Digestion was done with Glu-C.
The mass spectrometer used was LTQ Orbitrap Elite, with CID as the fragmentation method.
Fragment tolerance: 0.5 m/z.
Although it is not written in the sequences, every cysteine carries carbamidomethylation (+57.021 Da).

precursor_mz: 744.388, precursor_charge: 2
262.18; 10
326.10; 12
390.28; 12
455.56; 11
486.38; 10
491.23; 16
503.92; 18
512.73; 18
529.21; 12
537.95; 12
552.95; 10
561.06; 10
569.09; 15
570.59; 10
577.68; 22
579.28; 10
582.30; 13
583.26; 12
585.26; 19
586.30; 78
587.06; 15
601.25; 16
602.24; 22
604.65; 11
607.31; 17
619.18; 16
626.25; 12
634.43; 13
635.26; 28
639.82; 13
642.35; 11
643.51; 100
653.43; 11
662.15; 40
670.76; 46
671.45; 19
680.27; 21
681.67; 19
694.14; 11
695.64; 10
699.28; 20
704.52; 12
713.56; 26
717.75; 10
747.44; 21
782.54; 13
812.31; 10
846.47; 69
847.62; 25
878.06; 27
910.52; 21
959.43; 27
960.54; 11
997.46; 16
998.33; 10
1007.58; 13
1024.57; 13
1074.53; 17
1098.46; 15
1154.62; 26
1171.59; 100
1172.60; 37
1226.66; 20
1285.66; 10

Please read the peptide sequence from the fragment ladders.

Precursor m/z 744.388 at 2+ works out to 1486.761 Da neutral mass.

Reading from the C-terminal end, the y series starts at water plus a proton (19.018):
y2 262.18: +243.16 = possibly D + K/Q, or E + N, or G + W, or R + S
y3 390.28: +128.10 = K/Q
y4 491.23: +100.95 = T
y5 619.18: +127.95 = K/Q
y6 747.44: +128.26 = K/Q
y7 846.47: +99.03 = V
y8 959.43: +112.96 = L/I
y9 1074.53: +115.10 = D
y10 1171.59: +97.06 = P
y11 1285.66: +114.07 = N
Subtracting the last y ion from MH+: 202.11 = possibly A + M, or D + S, or T + T

Reading from the N-terminal end, the b series starts at a proton (1.007):
b 529.21: +528.20 = a stretch of undetermined residues
b 642.35: +113.14 = L/I
b 997.46: +355.11 = a stretch of undetermined residues
b 1098.46: +101.00 = T
b 1226.66: +128.20 = K/Q
From the last b ion to the whole peptide (MH+ - H2O): 243.10 = possibly D + K/Q, or E + N, or G + W, or R + S

The steps fix (202.11 Da)NPDLV(K/Q)(K/Q)T(K/Q)(243.16 Da), where a mass stands for residues that they leave open. Each L may be isoleucine.

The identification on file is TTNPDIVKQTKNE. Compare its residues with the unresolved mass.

202.11 Da is TT, whose residues add up to 202.095.
243.16 Da is NE, whose residues add up to 243.086.
The peptide's calculated mass is 1486.763 Da.

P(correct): 0.99
Peak labels:
* 262.18 = y2
* 390.28 = y3
* 491.23 = y4
* 529.21 = b5
* 537.95 = y9^2
* 586.30 = y10^2
* 601.25 = y5-H2O
* 602.24 = y5-NH3
* 619.18 = y5
* 642.35 = b6
* 643.51 = y11^2
* 670.76 = b12^2
* 747.44 = y6
* 846.47 = y7
* 847.62 = y7 M+1
* 959.43 = y8
* 960.54 = y8 M+1
* 997.46 = b9
* 998.33 = b9 M+1
* 1074.53 = y9
* 1098.46 = b10
* 1154.62 = y10-NH3
* 1171.59 = y10
* 1172.60 = y10 M+1
* 1226.66 = b11
* 1285.66 = y11